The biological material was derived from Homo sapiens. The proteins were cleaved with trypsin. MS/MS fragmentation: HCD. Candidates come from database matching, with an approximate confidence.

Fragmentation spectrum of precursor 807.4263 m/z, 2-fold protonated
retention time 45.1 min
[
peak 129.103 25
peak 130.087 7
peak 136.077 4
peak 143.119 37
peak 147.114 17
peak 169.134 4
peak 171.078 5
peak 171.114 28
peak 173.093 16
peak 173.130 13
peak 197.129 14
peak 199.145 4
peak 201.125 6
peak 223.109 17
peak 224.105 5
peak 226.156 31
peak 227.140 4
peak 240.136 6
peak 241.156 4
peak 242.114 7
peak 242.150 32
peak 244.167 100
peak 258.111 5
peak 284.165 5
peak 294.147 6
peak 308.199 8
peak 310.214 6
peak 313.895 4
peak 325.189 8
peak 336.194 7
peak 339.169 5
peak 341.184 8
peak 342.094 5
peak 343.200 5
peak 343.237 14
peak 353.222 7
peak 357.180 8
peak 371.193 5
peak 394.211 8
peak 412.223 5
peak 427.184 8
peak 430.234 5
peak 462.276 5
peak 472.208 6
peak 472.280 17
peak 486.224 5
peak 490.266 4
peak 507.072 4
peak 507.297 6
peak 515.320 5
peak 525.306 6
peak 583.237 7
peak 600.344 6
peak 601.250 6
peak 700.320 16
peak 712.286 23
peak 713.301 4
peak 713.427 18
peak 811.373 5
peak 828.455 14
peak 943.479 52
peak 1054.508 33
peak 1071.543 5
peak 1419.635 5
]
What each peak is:
147.114 y1 +K
244.167 y2 +P
343.237 y3 +V
472.280 y4 +E
600.344 y5 +Q
713.427 y6 +L
828.455 y7 +D
943.479 y8 +N(deam)
1071.543 y9 +Q
171.114 b2 +GL
242.150 b3 +A
343.200 b4 +T
430.234 b5 +S
129.103 y1-H2O
130.087 y1-NH3
226.156 y2-H2O
227.140 y2-NH3
1054.508 y9-NH3
325.189 b4-H2O
412.223 b5-H2O
525.306 b6-H2O
143.119 a2
169.134 internal VP-CO
173.093 internal AT
173.130 internal SL-CO
197.129 internal VP
201.125 internal SL
258.111 internal QE
357.180 internal LQN(deam)
371.193 internal LQE
472.208 internal LQN(deam)D
486.224 internal DLQE
Top hit: GLATSLQN(deam)DLQEVPK
Match confidence: 99%
Alternatives: none found
Modified residues: deamidation on N8
Elemental formula: C69H116N18O26
Bond coverage: 13 of 14
Source protein: Spartin (SPART, Q8N0X7)
Precursor neutral mass: 1612.838 Da
Residues the ladder does not order: G1-L2